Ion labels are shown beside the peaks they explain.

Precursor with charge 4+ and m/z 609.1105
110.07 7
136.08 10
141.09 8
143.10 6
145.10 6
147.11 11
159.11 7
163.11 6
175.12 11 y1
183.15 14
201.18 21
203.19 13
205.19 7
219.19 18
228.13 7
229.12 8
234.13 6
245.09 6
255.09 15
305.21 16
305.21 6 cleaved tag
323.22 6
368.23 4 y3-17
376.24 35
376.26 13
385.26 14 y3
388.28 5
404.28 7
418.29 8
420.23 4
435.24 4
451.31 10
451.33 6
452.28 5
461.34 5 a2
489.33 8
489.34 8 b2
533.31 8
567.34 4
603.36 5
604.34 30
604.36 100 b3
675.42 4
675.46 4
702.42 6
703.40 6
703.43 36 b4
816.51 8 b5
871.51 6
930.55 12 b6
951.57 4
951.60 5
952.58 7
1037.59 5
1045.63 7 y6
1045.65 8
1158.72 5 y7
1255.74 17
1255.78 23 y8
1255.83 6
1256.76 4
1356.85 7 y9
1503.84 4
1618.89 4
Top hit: [+304.2054]-ALDVLNFTPLNNK[+304.2054]PIR, 55%; or [+304.2054]-AIDVLNFTPLNNK[+304.2054]PIR, 40%
Leucine and isoleucine cannot be told apart here.
Neutral mass: 2432.413 Da

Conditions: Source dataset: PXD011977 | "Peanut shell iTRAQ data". Organism of origin: Arachis hypogaea. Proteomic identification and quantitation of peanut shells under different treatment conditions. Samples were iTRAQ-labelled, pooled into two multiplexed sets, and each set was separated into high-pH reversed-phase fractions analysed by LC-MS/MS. Experimental condition: run type: fraction series; material: shell; extract: high-pH reversed-phase peptide fraction; itraq channels: mixed treatment conditions. For digestion, trypsin was used. Run on TripleTOF 5600.